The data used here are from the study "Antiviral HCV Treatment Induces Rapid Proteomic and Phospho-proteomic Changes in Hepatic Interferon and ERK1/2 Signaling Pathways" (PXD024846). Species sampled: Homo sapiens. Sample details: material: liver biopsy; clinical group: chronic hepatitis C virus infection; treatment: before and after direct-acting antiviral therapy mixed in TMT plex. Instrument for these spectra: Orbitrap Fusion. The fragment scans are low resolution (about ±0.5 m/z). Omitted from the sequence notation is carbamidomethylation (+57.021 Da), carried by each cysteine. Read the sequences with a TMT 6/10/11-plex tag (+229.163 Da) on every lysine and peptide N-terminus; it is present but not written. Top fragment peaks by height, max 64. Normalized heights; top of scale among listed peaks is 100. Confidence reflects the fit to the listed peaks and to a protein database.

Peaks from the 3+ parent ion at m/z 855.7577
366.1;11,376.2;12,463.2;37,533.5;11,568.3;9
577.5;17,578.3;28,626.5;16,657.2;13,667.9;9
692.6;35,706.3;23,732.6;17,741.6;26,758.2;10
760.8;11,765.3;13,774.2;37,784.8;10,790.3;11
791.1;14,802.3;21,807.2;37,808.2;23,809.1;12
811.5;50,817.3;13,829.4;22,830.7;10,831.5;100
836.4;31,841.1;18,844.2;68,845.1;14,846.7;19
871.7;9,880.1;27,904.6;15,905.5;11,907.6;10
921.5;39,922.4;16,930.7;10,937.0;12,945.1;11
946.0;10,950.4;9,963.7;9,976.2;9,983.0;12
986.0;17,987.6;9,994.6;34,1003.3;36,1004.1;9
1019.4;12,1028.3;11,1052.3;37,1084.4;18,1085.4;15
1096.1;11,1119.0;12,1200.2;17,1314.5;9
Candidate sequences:
  RLSQIS(ph)AGETEYNTQDSK, probability 55%
  RLS(ph)QISAGETEYNTQDSK, probability 40%
Observed mass: 2564.251 Da
Annotated peaks (top candidate):
m/z 376.2: y1
m/z 463.2: y2
m/z 533.5: b7 2+
m/z 568.3: b3-H2O
m/z 577.5: b9-H3PO4 2+
m/z 578.3: y3
m/z 626.5: b9 2+
m/z 667.9: b10-H2O 2+
m/z 692.6: b11-H3PO4 2+
m/z 706.3: y4
m/z 774.2: b12-H3PO4 2+
m/z 790.3: y5-NH3
m/z 807.2: y5
m/z 808.2: y5 13C
m/z 830.7: b13-H3PO4 2+
m/z 880.1: b13 2+
m/z 921.5: y6
m/z 922.4: y6 13C
m/z 994.6: b15 2+
m/z 1003.3: b16-H3PO4 2+
m/z 1052.3: b16 2+
m/z 1084.4: y7
m/z 1085.4: y7 13C
m/z 1314.5: y9